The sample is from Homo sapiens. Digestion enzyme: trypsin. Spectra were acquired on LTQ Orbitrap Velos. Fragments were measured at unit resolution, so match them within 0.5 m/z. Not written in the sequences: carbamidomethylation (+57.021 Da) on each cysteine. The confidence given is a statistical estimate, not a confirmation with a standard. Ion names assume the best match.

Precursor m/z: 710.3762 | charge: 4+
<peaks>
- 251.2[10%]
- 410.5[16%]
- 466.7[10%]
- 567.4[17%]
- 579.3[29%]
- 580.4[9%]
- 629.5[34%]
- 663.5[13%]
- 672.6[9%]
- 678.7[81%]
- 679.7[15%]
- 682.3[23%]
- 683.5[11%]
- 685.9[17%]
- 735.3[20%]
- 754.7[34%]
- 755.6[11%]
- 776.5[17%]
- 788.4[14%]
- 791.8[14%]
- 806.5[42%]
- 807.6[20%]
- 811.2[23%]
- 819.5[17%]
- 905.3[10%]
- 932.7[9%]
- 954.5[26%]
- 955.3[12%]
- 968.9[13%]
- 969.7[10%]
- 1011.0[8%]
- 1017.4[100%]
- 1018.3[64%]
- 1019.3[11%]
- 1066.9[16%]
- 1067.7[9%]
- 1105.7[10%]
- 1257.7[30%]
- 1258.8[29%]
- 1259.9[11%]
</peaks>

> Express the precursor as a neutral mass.
2837.476 Da, i.e. (m/z − 1.00728) × 4.

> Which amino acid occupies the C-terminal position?
Residue: lysine (K).

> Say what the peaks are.
567.4	y4
682.3	y5 +D
819.5	y6 +H
410.5	y6^2+
932.7	y7 +L
1257.7	y10 +PVE
629.5	y10^2+
685.9	y11^2+ +L
754.7	y12^2+ +H
811.2	y13^2+ +L
968.9	y16^2+ +SDI
1017.4	y17^2+ +P
678.7	y17^3+
1066.9	y18^2+ +V
579.3	b5
806.5	b7 +QV
1105.7	b10 +PSD
735.3	b13^2+ +ILH
954.5	b17^2+
1011.0	b18^2+ +L
788.4	b7-18
791.8	b14^2+ or y20^3+
580.4	b5 isotope
807.6	b7 isotope
1258.8	y10 isotope

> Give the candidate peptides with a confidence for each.
KSYSLQVPSDILHLPVELHDFSWK, 0.99

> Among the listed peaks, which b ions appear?
b5, b7, b10, b13, b17 and b18.